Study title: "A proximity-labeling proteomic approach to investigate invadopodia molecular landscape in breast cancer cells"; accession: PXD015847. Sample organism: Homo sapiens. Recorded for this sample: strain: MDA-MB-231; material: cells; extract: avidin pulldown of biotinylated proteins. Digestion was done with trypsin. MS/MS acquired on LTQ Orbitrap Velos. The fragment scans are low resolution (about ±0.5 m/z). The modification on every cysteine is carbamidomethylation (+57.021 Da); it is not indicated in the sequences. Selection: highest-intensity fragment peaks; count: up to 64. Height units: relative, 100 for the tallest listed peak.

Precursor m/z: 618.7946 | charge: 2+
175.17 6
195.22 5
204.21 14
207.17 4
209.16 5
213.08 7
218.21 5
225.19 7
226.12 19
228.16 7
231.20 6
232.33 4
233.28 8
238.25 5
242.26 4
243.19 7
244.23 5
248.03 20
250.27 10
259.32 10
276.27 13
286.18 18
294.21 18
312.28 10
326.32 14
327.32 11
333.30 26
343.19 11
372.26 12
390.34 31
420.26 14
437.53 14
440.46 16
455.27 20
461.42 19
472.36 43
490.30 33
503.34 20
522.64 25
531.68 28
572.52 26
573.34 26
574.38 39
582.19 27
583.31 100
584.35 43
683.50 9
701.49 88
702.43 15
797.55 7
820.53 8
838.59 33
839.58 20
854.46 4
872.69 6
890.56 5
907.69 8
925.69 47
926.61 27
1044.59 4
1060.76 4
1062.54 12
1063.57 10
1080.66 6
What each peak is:
440.46  y3 +HKR
701.49  y6 +SSS
838.59  y7 +H
925.69  y8 +S
312.28  b3 +SSH
797.55  b8
683.50  y6-H2O
820.53  y7-H2O
907.69  y8-H2O
294.21  b3-H2O
1062.54  b10 or y9
702.43  y6 M+1
839.58  y7 M+1
926.61  y8 M+1
First choice: SSHSHSSSHKR 99%
PTMs: none | Elemental formula: C48H77N21O18 | Calculated mass: 1235.5755 Da | Precursor mass error: -0.7 ppm | Matched intensity: 28% | Cleavages seen: 4 of 10 | Source protein: FERM domain-containing protein 4A (FRMD4A, Q9P2Q2) | Taxon: Homo sapiens